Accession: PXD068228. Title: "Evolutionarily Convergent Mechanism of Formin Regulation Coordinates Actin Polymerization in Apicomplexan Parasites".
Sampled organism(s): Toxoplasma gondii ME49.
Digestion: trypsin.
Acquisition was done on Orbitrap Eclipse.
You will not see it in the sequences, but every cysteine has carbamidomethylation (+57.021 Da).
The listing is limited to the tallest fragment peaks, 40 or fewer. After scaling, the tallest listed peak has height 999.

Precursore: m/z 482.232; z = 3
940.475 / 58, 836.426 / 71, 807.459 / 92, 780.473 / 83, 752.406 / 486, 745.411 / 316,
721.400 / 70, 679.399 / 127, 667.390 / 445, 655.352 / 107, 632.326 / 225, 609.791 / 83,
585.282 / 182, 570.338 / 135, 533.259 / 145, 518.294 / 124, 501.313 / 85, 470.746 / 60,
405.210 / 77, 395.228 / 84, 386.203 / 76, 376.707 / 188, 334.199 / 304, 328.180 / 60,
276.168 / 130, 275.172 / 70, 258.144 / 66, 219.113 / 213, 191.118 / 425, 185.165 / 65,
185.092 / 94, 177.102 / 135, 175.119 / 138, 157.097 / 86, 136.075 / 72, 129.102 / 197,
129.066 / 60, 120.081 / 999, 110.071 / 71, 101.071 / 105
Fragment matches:
mz,ion
175.119,y1
276.168,y2
405.210,y3
518.294,y4
655.352,y5
328.180,y5++
752.406,y6
376.707,y6++
470.746,y8++
585.282,y11++
129.066,b2
836.426,y7-NH3
101.071,a2
110.071,Imm-H
120.081,Imm-F
Putative peptide: AGFGGDSTPHLETR, probability 99%
Modified residues: none; Formula: C61H93N19O22; Explained intensity: 43%; Organism: Toxoplasma gondii